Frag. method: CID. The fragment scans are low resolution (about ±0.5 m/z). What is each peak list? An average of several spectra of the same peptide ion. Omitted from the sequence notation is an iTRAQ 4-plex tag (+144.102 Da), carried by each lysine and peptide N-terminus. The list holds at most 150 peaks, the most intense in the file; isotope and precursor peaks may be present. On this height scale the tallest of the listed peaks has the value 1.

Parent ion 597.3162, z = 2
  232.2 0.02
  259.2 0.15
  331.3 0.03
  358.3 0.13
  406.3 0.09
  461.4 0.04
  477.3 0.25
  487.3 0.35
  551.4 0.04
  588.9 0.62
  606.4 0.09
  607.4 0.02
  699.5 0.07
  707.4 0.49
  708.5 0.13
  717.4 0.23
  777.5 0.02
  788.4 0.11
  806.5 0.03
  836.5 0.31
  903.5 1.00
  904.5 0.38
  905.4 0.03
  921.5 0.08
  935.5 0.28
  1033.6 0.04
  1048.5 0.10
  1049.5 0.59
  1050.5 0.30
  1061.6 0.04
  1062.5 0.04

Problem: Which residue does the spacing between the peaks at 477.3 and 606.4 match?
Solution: The distance between the peaks is 129.1, which fits the residue mass of glutamate (E), 129.0.

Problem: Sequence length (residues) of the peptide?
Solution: 8 amino acid residues.

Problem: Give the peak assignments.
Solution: 406.3 = y2+; 477.3 = y3+; 606.4 = y4+; 707.4 = y5+; 836.5 = y6+; 935.5 = y7+; 259.2 = b1+; 358.3 = b2+; 487.3 = b3+; 717.4 = b5+; 788.4 = b6+; 903.5 = b7+; 699.5 = b5-H2O+; 607.4 = y4+ iso1; 708.5 = y5+ iso1; 904.5 = b7+ iso1

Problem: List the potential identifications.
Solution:
1) NVETEADK, firm

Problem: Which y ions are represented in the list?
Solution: y2, y3, y4, y5, y6 and y7.